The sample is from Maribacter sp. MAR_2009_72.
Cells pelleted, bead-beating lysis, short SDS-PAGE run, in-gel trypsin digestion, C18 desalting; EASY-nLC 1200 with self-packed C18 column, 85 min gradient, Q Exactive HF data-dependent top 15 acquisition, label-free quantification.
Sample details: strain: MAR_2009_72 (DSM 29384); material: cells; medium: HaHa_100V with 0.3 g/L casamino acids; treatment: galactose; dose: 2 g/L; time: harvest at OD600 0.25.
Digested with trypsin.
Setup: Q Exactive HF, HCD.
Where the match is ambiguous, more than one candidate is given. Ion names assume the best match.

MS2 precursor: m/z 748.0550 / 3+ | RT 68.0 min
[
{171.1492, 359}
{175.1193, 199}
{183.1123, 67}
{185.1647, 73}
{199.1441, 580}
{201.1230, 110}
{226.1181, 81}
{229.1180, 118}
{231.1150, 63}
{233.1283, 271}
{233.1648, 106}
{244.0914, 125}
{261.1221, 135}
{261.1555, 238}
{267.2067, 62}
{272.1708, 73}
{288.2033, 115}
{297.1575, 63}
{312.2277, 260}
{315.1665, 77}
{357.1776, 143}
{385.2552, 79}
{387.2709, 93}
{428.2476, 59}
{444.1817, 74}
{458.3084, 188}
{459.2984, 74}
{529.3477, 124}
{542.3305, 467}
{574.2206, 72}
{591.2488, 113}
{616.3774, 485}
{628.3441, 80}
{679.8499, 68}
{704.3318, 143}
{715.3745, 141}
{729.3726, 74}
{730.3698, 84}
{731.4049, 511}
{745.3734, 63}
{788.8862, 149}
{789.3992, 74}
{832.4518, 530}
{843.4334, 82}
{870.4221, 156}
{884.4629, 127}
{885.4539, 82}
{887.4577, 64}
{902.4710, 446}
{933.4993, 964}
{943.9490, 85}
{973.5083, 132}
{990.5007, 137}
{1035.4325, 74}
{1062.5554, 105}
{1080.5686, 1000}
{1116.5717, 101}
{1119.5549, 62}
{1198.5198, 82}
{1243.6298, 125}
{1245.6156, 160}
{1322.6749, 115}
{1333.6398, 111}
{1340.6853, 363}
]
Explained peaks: 175.1193 -> y1 +R, 288.2033 -> y2 +L, 387.2709 -> y3 +V, 458.3084 -> y4 +A, 529.3477 -> y5 +A, 616.3774 -> y6 +S, 832.4518 -> y8 +TD, 933.4993 -> y9 +T, 1080.5686 -> y10 +F, 1243.6298 -> y11 +Y, 1340.6853 -> y12 +P, 199.1441 -> b2 +VV, 312.2277 -> b3 +I, 459.2984 -> b4 +F, 731.4049 -> b8, 902.4710 -> b10 +GN, 1062.5554 -> y10-H2O, 1322.6749 -> y12-H2O, 884.4629 -> b10-H2O, 885.4539 -> b10-NH3, 171.1492 -> a2, 233.1283 -> int. PY-CO, 261.1221 -> int. PY
Sequence: VVIFGGGTGNPYFTTDSAAVLR (99%)
Monoisotopic mass: 2241.1430 Da; Bonds covered: 15 of 21; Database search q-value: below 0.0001